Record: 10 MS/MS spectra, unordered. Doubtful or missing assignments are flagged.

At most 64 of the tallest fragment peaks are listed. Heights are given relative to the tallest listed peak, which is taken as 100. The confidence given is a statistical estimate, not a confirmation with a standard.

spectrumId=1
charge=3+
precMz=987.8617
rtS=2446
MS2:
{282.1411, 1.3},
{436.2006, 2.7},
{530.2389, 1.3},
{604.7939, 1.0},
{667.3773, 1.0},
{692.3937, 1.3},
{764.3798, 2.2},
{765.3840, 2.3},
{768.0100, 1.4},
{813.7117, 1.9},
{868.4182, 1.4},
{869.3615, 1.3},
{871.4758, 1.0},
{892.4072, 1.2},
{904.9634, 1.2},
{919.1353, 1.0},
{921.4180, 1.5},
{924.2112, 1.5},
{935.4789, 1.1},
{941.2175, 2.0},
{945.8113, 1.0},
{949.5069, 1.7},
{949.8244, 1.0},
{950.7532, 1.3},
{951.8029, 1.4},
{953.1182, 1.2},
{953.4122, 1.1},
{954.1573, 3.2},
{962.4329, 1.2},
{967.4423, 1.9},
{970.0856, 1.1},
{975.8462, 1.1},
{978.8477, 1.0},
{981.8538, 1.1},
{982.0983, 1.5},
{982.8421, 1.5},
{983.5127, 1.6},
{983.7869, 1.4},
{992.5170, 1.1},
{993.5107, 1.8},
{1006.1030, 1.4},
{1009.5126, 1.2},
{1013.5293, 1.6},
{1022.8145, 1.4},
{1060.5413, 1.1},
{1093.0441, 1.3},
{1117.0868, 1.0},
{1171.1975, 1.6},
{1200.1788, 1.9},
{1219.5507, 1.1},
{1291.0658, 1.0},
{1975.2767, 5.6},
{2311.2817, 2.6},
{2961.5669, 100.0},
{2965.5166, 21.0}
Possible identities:
1. TELADK[Carbamidomethyl]VTKLQVELDSVTGLLSQSDSK [less likely, 15%]
2. TELADKVTK[Carbamidomethyl]LQVELDSVTGLLSQSDSK [less likely, 15%]
Interpreted peaks (top candidate):
- y4, 436.2006
- b5, 530.2389
- b12^2, 692.3937
- y7, 764.3798
- prec-H2O^3, 981.8538
- b21, 2311.2817
- prec, 2961.5669

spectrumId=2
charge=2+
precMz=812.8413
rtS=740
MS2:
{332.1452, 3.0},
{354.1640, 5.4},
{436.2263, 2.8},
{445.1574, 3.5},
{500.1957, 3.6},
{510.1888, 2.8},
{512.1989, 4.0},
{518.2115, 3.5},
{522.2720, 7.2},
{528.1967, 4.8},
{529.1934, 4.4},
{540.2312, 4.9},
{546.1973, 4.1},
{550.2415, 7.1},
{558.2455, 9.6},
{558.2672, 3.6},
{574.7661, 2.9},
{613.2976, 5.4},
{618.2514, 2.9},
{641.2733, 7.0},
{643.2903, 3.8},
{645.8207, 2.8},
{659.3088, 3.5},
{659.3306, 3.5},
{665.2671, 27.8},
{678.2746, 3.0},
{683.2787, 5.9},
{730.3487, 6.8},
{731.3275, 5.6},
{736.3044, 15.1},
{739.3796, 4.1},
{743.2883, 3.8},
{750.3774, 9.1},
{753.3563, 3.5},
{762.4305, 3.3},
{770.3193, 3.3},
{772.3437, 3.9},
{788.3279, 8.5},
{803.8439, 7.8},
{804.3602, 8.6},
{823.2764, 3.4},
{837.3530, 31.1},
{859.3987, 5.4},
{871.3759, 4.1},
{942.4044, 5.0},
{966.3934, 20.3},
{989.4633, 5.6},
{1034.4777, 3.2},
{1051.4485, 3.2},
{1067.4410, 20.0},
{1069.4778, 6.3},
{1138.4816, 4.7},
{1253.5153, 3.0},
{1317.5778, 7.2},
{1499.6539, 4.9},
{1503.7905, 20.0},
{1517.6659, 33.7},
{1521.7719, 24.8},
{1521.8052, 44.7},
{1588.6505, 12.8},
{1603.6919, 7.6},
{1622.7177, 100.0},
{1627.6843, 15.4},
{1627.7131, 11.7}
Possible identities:
1. ELDEATESNE[Carbamidomethyl]AM[Oxidation]GR [less likely, 35%]
Interpreted peaks:
- b5-H2O, 540.2312
- b5, 558.2455
- b6-H2O, 641.2733
- b7-H2O, 770.3193
- b7, 788.3279
- prec-H2O^2, 803.8439
- y7, 837.3530
- y8, 966.3934
- y9, 1067.4410
- y10, 1138.4816

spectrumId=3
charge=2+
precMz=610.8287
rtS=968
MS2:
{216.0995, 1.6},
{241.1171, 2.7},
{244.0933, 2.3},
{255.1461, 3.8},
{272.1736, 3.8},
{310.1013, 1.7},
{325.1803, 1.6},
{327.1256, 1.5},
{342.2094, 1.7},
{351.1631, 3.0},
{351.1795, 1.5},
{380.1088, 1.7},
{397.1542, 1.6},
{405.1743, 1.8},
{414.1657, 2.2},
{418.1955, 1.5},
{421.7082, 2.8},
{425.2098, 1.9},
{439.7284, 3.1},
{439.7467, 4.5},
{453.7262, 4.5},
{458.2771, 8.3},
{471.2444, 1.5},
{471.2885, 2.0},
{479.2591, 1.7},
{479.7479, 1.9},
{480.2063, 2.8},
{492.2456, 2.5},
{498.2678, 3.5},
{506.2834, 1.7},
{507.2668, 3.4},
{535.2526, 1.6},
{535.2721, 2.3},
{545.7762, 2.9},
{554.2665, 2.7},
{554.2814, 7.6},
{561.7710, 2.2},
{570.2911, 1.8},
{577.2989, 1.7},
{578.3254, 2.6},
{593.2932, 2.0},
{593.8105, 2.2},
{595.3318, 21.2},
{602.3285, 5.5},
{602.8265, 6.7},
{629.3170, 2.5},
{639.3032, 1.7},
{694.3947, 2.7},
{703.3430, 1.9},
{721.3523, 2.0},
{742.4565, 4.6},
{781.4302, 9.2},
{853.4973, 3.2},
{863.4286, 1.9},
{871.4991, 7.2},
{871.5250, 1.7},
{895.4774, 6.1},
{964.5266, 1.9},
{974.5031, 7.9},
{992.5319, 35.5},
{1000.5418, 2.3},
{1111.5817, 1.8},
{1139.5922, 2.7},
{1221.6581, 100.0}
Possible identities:
1. IDPNSVHSVPR [almost certain, 99%]
Interpreted peaks:
- y2-NH3, 255.1461
- y2, 272.1736
- int. DPNS, 414.1657
- y8-NH3^2, 439.7284
- y4, 458.2771
- y10-NH3^2, 545.7762
- y10^2, 554.2814
- y5, 595.3318
- y6, 694.3947
- y7, 781.4302
- y8, 895.4774
- y9-H2O, 974.5031
- y9, 992.5319

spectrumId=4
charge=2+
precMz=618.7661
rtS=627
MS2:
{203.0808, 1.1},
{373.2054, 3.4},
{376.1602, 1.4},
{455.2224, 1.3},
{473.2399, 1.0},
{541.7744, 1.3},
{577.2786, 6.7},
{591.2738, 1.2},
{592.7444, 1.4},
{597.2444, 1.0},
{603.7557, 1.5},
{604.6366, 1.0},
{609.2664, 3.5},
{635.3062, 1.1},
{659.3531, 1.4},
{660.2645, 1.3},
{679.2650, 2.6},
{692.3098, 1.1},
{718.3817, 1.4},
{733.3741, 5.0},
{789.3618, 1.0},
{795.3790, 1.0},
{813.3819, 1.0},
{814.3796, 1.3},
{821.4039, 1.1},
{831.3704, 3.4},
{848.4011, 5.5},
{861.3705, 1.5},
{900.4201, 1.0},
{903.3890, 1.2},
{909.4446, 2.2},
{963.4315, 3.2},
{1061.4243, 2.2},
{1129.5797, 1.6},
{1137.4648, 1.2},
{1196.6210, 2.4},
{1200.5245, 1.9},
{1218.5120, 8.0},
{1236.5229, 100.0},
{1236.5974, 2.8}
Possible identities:
1. GTDDDRPSW[Dioxidation]R [about even, 40%]
Interpreted peaks:
- y2-NH3, 376.1602
- y4, 577.2786
- b6, 660.2645
- y5, 733.3741
- y6-NH3, 831.3704
- y6, 848.4011
- y7, 963.4315
- y8-NH3, 1061.4243
- prec, 1236.5229

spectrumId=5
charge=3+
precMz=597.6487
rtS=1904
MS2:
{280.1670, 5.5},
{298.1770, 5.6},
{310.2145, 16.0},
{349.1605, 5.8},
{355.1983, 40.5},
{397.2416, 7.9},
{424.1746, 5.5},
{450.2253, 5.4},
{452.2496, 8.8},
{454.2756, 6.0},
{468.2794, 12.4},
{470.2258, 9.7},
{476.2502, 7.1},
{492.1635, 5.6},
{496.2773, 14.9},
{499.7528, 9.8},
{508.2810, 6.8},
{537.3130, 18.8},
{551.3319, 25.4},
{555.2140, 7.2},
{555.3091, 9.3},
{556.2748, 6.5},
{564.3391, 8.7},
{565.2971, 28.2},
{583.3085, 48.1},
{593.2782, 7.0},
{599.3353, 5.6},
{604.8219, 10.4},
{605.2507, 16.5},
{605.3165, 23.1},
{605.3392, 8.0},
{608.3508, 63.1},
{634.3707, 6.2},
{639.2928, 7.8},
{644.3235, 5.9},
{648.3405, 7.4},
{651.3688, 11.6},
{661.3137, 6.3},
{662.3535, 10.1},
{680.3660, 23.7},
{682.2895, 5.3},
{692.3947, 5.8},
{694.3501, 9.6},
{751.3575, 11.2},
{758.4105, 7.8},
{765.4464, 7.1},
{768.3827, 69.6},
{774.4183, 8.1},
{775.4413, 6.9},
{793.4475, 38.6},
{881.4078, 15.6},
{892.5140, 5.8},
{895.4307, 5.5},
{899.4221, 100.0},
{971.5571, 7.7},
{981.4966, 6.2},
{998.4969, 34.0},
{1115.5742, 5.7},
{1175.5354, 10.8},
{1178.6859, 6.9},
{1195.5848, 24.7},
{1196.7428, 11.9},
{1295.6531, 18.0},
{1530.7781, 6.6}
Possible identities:
1. GET[Dehydrated]LLSPLVMC[Carbamidomethyl]GPHGLK [about even, 60%]
2. GE[Dehydrated]TLLSPLVMC[Carbamidomethyl]GPHGLK [less likely, 30%]
Interpreted peaks (top candidate):
- int. LSP-H2O, 280.1670
- int. LSP, 298.1770
- int. T[Dehydrated]LL, 310.2145
- int. GPHG, 349.1605
- y4, 454.2756
- a5, 468.2794
- b5, 496.2773
- y9^2, 499.7528
- y5, 551.3319
- b6-H2O, 565.2971
- b6, 583.3085
- y11^2, 604.8219
- y6, 608.3508
- y12^2, 648.3405
- b7-H2O, 662.3535
- b7, 680.3660
- y7-NH3, 751.3575
- a8, 765.4464
- y7, 768.3827
- b8-H2O, 775.4413
- b8, 793.4475
- b9, 892.5140
- y8, 899.4221
- y9, 998.4969
- y12, 1295.6531

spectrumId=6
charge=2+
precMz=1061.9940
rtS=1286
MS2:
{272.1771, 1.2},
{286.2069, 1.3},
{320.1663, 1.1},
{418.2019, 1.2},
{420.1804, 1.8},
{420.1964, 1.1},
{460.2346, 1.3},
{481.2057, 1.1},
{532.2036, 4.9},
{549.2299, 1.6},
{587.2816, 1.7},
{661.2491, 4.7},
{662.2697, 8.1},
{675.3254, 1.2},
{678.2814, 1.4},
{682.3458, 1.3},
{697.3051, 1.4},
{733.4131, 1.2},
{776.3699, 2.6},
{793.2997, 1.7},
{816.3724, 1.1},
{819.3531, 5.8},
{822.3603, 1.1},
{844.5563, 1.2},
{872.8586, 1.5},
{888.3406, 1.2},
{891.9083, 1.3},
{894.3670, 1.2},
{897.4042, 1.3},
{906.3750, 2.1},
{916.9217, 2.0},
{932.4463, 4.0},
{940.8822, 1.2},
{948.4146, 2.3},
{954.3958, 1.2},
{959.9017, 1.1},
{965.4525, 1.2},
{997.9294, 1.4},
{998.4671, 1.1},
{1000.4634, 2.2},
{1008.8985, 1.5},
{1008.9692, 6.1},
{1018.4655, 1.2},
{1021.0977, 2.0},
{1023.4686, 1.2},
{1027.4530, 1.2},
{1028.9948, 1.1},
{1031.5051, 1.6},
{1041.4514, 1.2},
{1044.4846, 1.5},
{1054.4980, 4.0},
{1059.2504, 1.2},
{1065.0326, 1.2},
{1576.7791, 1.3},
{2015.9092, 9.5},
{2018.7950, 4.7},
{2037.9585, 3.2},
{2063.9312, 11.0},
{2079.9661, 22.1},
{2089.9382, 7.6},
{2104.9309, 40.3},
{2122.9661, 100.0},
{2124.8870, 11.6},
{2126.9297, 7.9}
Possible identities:
1. QYQEEDLQ[Deamidated]RLRDEDQR at M+1 [less likely, 35%]
2. QYQEEDLQRLRDEDQR at M+2 [less likely, 30%]
Interpreted peaks (top candidate):
- y3, 418.2019
- b3, 420.1804
- b4-NH3, 532.2036
- b4, 549.2299
- b5-NH3, 661.2491
- y5, 662.2697
- b5, 678.2814
- b6, 793.2997
- b7, 906.3750

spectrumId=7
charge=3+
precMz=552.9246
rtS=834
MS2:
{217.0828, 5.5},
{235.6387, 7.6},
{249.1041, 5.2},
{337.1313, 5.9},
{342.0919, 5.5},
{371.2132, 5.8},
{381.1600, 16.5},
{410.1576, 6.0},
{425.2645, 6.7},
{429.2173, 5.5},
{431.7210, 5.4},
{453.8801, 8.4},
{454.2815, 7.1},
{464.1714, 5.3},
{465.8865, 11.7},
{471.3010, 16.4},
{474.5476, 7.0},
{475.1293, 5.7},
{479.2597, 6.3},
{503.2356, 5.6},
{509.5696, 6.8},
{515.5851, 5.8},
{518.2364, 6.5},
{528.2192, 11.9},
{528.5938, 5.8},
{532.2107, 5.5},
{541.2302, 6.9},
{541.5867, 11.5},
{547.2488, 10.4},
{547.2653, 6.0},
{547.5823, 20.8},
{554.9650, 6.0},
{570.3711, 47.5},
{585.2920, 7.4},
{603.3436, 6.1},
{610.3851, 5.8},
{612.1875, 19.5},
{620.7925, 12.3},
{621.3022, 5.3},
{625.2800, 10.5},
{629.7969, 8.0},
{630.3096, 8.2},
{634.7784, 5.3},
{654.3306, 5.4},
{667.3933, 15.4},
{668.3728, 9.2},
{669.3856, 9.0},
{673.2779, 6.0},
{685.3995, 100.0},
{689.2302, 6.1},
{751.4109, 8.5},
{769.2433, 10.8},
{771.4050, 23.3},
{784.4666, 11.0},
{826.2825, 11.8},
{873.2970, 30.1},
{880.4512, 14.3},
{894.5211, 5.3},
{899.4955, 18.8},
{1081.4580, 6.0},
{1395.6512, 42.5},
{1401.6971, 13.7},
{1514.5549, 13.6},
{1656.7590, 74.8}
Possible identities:
1. NFHEDDDVDVRPAK [almost certain, 99%]
Interpreted peaks:
- b3-H2O, 381.1600
- y4-NH3, 454.2815
- y12^3, 465.8865
- y4, 471.3010
- int. EDDD, 475.1293
- b4, 528.2192
- prec-NH3^3, 547.2488
- y5, 570.3711
- y11-H2O^2, 620.7925
- y11^2, 629.7969
- y6-H2O, 667.3933
- y6-NH3, 668.3728
- y6, 685.3995
- y7, 784.4666
- b7, 873.2970
- y8, 899.4955
- y12, 1395.6512
- prec, 1656.7590

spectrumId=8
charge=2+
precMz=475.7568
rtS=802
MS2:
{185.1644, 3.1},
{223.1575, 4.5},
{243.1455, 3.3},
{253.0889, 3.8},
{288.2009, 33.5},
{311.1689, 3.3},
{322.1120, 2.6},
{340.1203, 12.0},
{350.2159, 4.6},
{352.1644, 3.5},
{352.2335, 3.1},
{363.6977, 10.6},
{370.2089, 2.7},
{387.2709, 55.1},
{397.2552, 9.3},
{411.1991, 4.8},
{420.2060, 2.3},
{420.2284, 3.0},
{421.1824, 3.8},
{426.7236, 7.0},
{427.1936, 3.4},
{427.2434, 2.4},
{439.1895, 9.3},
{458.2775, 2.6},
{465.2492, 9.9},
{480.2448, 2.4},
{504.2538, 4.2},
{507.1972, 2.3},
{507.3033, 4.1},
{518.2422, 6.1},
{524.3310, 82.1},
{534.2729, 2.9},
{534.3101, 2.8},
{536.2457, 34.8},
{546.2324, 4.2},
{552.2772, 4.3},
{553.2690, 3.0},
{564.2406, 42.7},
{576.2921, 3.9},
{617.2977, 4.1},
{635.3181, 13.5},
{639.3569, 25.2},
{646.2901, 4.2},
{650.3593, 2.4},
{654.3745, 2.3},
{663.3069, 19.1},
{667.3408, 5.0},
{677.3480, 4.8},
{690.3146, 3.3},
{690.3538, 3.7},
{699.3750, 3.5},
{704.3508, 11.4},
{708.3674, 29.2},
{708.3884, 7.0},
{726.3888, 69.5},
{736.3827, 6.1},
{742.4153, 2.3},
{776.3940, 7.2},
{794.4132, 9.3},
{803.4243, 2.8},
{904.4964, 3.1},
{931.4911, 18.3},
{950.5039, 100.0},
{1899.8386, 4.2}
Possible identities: no peptide assigned

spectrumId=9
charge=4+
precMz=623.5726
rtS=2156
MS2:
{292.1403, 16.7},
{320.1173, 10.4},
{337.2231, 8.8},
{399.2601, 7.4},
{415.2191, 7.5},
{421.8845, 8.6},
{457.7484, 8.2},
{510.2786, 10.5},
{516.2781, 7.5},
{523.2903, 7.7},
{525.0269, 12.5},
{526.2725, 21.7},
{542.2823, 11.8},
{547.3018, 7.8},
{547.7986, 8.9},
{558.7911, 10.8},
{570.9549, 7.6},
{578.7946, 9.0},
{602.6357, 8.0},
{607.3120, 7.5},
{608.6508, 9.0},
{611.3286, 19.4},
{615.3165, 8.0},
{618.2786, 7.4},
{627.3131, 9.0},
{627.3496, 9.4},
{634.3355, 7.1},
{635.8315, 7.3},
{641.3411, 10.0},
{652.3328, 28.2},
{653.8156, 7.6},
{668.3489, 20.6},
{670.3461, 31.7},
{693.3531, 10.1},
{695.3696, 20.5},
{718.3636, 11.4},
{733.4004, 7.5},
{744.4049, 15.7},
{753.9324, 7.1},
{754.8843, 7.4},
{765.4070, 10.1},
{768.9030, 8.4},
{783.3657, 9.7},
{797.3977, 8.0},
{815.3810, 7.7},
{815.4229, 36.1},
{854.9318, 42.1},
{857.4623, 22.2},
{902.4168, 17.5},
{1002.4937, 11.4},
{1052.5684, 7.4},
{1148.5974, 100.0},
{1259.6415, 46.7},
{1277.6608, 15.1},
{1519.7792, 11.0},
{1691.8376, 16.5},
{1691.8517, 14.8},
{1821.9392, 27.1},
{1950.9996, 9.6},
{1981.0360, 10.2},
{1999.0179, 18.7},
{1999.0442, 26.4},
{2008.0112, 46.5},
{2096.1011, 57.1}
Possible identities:
1. QLLEGEIGDFLQPHVFH[Carbamidomethyl]AVER [about even, 50%]
2. QLLEGEIGDFLQPHVFHAVE[Carbamidomethyl]R [less likely, 15%]
Interpreted peaks (top candidate):
- b3-H2O, 337.2231
- y7^2, 457.7484
- b5-H2O, 523.2903
- y8^2, 526.2725
- b6-H2O, 652.3328
- y5, 668.3489
- b6, 670.3461
- y11^2, 695.3696
- b7-H2O, 765.4070
- y12^2, 768.9030
- y6-H2O, 797.3977
- y6, 815.4229
- y14^2, 854.9318
- y9, 1148.5974
- y10-NH3, 1259.6415
- y12-NH3, 1519.7792
- y14-NH3, 1691.8376
- y15, 1821.9392
- y16, 1950.9996
- y17, 2008.0112

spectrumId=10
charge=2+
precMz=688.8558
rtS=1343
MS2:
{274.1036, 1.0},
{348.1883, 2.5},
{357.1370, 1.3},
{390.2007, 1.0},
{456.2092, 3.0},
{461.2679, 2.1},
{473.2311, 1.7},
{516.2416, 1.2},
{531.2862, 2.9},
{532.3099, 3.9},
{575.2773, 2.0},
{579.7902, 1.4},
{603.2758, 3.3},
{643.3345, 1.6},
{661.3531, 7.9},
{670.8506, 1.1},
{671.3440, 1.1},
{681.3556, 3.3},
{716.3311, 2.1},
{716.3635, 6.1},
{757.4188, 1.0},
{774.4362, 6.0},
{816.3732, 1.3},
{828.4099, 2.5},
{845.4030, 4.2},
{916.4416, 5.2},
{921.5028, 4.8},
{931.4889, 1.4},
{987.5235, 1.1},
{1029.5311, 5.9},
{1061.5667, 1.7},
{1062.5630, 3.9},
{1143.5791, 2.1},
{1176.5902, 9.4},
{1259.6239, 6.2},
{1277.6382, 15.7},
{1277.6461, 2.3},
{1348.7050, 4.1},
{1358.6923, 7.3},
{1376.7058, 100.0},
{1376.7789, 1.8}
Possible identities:
1. VTDGMVLEALNSK [more likely than not, 75%]
Interpreted peaks:
- int. TDG, 274.1036
- y3, 348.1883
- y4, 461.2679
- y10^2, 531.2862
- y5, 532.3099
- y11-H2O^2, 579.7902
- b6, 603.2758
- y6-H2O, 643.3345
- y6, 661.3531
- b7, 716.3635
- y7-NH3, 757.4188
- y7, 774.4362
- b8, 845.4030
- b9, 916.4416
- y9-NH3, 987.5235
- b10, 1029.5311
- y10, 1061.5667
- b11, 1143.5791
- y11, 1176.5902
- y12-H2O, 1259.6239
- y12, 1277.6382
- prec, 1376.7058

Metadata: The biological material was derived from Mus musculus. Peptides were produced with trypsin as the protease. Measured on Q Exactive HF (CID).